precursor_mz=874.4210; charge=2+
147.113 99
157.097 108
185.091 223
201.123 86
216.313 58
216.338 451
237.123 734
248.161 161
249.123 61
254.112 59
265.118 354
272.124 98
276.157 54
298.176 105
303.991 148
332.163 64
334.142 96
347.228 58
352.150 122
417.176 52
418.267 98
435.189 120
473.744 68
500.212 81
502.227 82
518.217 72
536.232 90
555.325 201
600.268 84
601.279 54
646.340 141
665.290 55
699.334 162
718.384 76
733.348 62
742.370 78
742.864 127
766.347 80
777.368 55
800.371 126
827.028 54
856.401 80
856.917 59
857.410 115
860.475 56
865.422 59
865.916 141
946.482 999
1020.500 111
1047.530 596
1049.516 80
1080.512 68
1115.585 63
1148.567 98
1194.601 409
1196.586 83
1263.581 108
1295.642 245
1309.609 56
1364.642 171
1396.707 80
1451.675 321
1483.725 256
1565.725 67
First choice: TYSTTFTPMYHAVTK
Probability: 99%
Modifications: none
Molecular formula: C80H118N18O24S
Theoretical neutral mass: 1746.8287 Da
Error: -0.7 ppm
Backbone bonds with an ion: 12 of 14
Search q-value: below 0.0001
Protein match: Glutathione reductase (GSR, E1BKZ1)
Protein positions: 439-453
Species: Bos taurus
What each peak is:
mz,ion
147.113,y1
248.161,y2
347.228,y3
418.267,y4
555.325,y5
718.384,y6
946.482,y8
473.744,y8++
1047.530,y9
1194.601,y10
1295.642,y11
1396.707,y12
1483.725,y13
742.370,y13++
265.118,b2
352.150,b3
334.142,b3-H2O
435.189,b4-H2O
536.232,b5-H2O
237.123,a2
865.422,p-H2O++
865.916,p-NH3++
201.123,int(VT)
249.123,int(TF)

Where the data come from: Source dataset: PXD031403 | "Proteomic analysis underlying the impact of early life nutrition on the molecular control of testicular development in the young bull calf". Source species: Bos taurus. Experimental condition: material: testes parenchyma. Proteins were digested with trypsin. Mass spectrometer: Q Exactive. Fragmentation method: HCD.